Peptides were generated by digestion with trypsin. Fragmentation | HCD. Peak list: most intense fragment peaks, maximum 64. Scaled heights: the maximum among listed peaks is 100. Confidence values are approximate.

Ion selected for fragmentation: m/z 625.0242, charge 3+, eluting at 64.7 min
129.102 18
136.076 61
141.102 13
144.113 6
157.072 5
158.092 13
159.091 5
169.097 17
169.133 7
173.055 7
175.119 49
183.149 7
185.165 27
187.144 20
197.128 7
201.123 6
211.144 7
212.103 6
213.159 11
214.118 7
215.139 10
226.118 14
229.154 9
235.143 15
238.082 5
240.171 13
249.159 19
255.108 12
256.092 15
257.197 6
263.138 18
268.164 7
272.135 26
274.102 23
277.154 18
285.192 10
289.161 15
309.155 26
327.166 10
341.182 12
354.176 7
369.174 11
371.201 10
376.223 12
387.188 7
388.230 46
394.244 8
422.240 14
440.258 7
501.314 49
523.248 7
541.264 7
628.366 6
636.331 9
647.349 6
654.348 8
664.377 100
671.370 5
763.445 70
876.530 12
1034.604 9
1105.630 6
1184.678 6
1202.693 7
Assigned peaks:
  175.119 y1
  289.161 y2
  388.230 y3
  501.314 y4
  664.377 y5
  763.445 y6
  876.530 y7
  1034.604 y9
  1105.630 y10
  1202.693 y11
  173.055 b2
  274.102 b3
  387.188 b4
  671.370 b6
  158.092 y1-NH3
  272.135 y2-NH3
  371.201 y3-NH3
  647.349 y5-NH3
  1184.678 y11-H2O
  256.092 b3-H2O
  369.174 b4-H2O
  541.264 b5-NH3
  654.348 b6-NH3
  141.102 int. PA-CO
  169.097 int. PA
  183.149 int. LP-CO
  185.165 int. IV-CO
  187.144 int. TI-CO
  197.128 int. TI-H2O
  211.144 int. LP
  213.159 int. IV
  214.118 int. VN
  215.139 int. TI
  226.118 int. PAG
  235.143 int. VY-CO
  249.159 int. YL-CO
  257.197 int. IK[Carbamyl]-CO
  263.138 int. VY
  277.154 int. YL
  285.192 int. IK[Carbamyl]
  327.166 int. PAGT
  376.223 int. IVY
  136.076 Y immonium
Proposed peptides: {"GDTIK[Carbamyl]LPAGTIVYLVNR": "probable, 90%"}
Calculated mass: 1872.0469 Da
Error: +2.1 ppm
Backbone bonds with an ion: 13 of 16
Observed mass: 1872.051 Da
Residues the ladder does not order: G1-D2, K5-L6, G9-T10